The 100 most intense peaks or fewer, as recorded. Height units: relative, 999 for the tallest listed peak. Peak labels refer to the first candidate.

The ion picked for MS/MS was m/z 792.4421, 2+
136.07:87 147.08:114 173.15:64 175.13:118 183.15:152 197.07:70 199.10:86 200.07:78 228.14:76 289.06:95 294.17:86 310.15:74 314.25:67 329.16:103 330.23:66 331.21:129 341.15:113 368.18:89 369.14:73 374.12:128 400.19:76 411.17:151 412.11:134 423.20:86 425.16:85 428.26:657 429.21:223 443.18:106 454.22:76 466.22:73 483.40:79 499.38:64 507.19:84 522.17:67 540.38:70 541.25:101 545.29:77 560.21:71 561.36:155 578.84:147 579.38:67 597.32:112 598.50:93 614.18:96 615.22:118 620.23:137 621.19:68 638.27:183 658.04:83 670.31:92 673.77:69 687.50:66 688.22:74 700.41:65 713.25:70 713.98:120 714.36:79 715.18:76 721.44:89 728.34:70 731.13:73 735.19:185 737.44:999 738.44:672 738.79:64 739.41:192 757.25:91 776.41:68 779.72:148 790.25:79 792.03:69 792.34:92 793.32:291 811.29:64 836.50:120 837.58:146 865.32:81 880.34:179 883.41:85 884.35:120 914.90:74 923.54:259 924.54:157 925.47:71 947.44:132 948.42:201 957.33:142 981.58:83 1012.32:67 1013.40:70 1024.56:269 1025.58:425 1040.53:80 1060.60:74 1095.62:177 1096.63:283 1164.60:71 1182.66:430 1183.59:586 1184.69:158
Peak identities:
y7: 737.44
y4: 428.26
y12: 1182.66
y10: 1024.56
y9: 923.54
y4+i: 429.21
y11: 1095.62
y9+i: 924.54
y4-NH3: 411.17
y3: 331.21
a4: 374.12
y8: 836.50
y1 or b2: 175.13
a2: 147.08
b3: 289.06
b11-NH3: 1040.53
y12-H2O: 1164.60
b6: 560.21
y3-NH3: 314.25
Call: SSNISATSVPLVPVGR (0.99)
Formula: C68H118N20O23 | Precursor mass error: +1.1 ppm | Share of listed intensity explained: 31% | Backbone bonds with an ion: 9 of 15 | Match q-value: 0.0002 | Protein: AMP-dependent synthetase and ligase (Tery_3820, Q10Y10) | Protein positions: 56-71 | Residues whose order the peaks leave open: S1-N3, P10-V12, V14-R16

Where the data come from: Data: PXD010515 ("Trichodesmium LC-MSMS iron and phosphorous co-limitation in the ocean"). Sample from Trichodesmium erythraeum IMS101. Conditions of this sample: strain: IMS101. The proteins had been digested by trypsin. MS used: Orbitrap Fusion. Fragment m/z values are accurate only to about 0.5.